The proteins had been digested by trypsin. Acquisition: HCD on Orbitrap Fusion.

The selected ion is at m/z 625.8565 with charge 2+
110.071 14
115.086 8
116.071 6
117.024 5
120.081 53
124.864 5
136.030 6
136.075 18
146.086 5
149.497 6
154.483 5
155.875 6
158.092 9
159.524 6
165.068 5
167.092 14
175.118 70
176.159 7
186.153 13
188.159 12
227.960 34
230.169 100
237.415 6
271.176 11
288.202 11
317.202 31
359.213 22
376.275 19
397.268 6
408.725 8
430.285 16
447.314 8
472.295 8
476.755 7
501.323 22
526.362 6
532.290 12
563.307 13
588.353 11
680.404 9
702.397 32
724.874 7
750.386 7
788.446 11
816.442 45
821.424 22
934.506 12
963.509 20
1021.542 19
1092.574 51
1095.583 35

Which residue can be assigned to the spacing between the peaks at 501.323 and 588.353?
The separation is 87.030, consistent with serine (S) at residue mass 87.032.

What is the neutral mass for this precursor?
With 1.00728 as the proton mass, (m/z − 1.00728) × 2 = 1249.698 Da.

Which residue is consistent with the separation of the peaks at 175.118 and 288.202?
A gap of 113.084 fits leucine or isoleucine (L/I), residue mass 113.084.

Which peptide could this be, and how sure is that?
1. [+229.1629]-SIASNNFLR	99%

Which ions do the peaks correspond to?
175.12 = y1 +R; 288.20 = y2 +L; 750.39 = y6; 821.42 = y7 +A; 934.51 = y8 +I; 317.20 = b1 +[+229.1629]-S; 430.29 = b2 +I; 501.32 = b3 +A; 588.35 = b4 +S; 702.40 = b5 +N; 816.44 = b6 +N; 963.51 = b7 +F; 158.09 = y1-NH3; 271.18 = y2-NH3; 532.29 = y4-NH3; 788.45 = a6; 120.08 = immonium F; 230.17 = whole tag

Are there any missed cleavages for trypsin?
No missed sites.

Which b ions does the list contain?
b1, b2, b3, b4, b5, b6 and b7.